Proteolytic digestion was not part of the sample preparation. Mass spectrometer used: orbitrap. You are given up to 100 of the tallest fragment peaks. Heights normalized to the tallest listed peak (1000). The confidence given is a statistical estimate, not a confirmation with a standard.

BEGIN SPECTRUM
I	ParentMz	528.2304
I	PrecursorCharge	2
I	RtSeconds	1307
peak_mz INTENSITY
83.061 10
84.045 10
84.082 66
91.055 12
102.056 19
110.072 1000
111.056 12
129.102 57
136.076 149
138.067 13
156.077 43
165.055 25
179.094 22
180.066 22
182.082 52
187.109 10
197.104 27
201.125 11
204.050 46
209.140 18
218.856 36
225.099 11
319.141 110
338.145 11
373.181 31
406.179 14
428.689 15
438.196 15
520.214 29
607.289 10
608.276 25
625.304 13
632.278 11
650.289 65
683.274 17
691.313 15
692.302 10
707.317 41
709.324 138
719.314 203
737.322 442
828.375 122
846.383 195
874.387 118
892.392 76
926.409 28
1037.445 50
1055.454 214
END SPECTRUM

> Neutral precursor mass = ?
Subtract 1.00728 from the m/z and multiply the result by 2: 1054.446 Da.

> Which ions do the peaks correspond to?
y1 +Y (182.08), y2 +H (319.14), y3 +S (406.18), y5 +GG (520.21), y6 +Y (683.27), y8 +SR (926.41), b3 +ESR (373.18), b6 +YGG (650.29), b7 +S (737.32), b8 +H (874.39), b6-H2O (632.28), b7-H2O (719.31), b8-H2O(2+) (428.69), a1 (102.06), a7 (709.32), a8 (846.38), prec (1055.45), int. SH-CO (197.10), int. SH (225.10), immonium E-H2O (84.05), immonium H (110.07), immonium Y (136.08)

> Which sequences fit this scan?
1) ESRYGGSHY (very strong, 99%)

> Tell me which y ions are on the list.
y1, y2, y3, y5, y6 and y8.

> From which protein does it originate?
Serine/arginine-rich splicing factor 8 (SRSF8, Q9BRL6), residues 182 to 190.

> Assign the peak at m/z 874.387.
You are looking at b8 at m/z 874.387, which corresponds to the first 8 residues (ESRYGGSH), charge 1+.

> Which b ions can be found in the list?
b3, b6, b7 and b8.